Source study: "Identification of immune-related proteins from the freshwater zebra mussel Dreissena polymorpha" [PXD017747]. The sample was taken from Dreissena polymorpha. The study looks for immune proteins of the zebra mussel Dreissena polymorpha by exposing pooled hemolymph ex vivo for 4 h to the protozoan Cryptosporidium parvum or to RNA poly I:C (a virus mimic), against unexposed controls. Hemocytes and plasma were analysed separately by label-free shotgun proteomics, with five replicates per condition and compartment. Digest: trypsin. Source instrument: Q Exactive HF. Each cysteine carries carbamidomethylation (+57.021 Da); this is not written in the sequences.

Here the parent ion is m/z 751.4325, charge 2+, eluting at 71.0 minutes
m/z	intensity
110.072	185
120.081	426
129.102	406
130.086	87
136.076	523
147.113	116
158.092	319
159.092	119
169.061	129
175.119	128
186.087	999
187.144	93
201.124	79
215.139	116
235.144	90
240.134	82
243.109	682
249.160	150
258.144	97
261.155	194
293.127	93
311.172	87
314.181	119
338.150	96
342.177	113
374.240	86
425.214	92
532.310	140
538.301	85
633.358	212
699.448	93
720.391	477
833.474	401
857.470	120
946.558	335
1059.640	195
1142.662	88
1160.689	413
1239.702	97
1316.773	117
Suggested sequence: NAGVTLLISTGTLNK
How sure: 0.99
Mods: none | Elemental formula: C65H116N18O22 | Cleavages seen: 12 of 14 | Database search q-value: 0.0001 | Protein: NTR domain-containing protein (DPMN_172131, A0A9D4E2J1) | Residues: 634-648 | Order not shown by the fragments: N1-A2, G11-T12
Peak labels: y1-H2O = 129.102; y1-NH3 = 130.086; y1 = 147.113; a2 = 158.092; b2-NH3 = 169.061; b2 = 186.087; int(TL-CO) = 187.144; int(VT) = 201.124; int(TL) = 215.139; int(GVT-H2O) = 240.134; b3 = 243.109; int(GVT) = 258.144; y2 = 261.155; a4 = 314.181; b4 = 342.177; y3 = 374.240; b5-H2O = 425.214; y5 = 532.310; b6-H2O = 538.301; y6 = 633.358; y7 = 720.391; y8 = 833.474; y9 = 946.558; y10 = 1059.640; y11 = 1160.689; y13 = 1316.773